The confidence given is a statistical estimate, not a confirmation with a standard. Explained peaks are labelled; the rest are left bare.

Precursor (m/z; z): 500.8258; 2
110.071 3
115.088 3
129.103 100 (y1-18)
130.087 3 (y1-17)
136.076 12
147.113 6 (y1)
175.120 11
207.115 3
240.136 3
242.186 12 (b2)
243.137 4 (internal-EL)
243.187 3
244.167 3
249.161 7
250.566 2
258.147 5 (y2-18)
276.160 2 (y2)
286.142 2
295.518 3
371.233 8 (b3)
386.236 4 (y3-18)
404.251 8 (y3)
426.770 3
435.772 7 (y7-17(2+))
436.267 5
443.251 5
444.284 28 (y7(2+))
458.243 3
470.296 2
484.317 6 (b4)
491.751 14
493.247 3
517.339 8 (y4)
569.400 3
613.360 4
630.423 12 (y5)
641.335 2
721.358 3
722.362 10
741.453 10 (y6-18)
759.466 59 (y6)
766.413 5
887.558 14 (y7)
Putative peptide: IKELIKEK (confidence 0.99)
Mods: none; Formula: C46H85N11O13; Calculated mass: 999.6328 Da; Precursor error: +4.2 ppm; Share of listed intensity explained: 72%; Bonds covered: 7 of 7; Source protein: Dihydroprymidine dehydrogenase domain II, 4Fe-4S cluster (DEACI_4127, A0A8S0WRH5)

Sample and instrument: Taxon: Acididesulfobacillus acetoxydans. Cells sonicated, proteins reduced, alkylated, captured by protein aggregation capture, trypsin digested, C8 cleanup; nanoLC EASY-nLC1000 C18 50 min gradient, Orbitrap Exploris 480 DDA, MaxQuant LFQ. Sample conditions: strain: DSM 29876; material: cells; medium: anoxic basal medium with glycerol and yeast extract; time: mid-exponential phase; treatment: sulfate as electron acceptor (20 mM sulfate). The proteins had been digested by trypsin. Instrument: Orbitrap Exploris 480, HCD.